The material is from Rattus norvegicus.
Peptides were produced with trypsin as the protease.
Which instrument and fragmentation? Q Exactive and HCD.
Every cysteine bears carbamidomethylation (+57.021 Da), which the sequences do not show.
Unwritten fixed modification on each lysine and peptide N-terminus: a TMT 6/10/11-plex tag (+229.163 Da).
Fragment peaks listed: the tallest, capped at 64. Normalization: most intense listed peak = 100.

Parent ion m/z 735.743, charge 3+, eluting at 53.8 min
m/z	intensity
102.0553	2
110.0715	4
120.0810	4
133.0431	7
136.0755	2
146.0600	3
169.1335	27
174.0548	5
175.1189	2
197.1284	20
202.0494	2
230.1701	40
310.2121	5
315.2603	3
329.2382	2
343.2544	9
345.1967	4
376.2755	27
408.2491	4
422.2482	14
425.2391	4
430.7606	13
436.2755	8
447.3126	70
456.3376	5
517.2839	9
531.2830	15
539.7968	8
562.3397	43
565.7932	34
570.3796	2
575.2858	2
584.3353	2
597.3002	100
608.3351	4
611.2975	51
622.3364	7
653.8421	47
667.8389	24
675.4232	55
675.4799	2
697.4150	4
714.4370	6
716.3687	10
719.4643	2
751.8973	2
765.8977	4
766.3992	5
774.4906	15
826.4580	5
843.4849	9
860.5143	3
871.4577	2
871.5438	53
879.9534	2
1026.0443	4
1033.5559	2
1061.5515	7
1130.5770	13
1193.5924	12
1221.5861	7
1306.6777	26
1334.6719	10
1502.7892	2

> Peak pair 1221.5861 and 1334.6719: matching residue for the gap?
With a residue mass of 113.0841, leucine or isoleucine (L/I) matches the gap of 113.0858.

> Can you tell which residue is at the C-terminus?
It is lysine (K).

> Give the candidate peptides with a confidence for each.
{"RNTLEW[+31.9898]CLPVIDAK": "fairly confident"}

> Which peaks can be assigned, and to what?
102.0553: imm(E), 133.0431: imm(C(cam)), 169.1335: internal PV-CO, 197.1284: internal PV, 230.1701: intact tag, 310.2121: internal LPV, 376.2755: y1, 422.2482: b5(2+), 425.2391: internal PVID, 436.2755: y6(2+), 447.3126: y2, 531.2830: b6(2+), 562.3397: y3, 584.3353: b3-NH3, 611.2975: b7(2+), 667.8389: b8(2+), 675.4232: y4, 697.4150: b4-NH3, 716.3687: b9(2+), 765.8977: b10(2+), 766.3992: b10(2+)+i, 774.4906: y5, 826.4580: b5-NH3, 843.4849: b5, 871.5438: y6, 879.9534: b12(2+), 1033.5559: a6, 1061.5515: b6, 1193.5924: a7, 1221.5861: b7, 1306.6777: a8, 1334.6719: b8

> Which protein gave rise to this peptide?
Coatomer subunit delta (Arcn1, Q66H80), residues 435 to 448.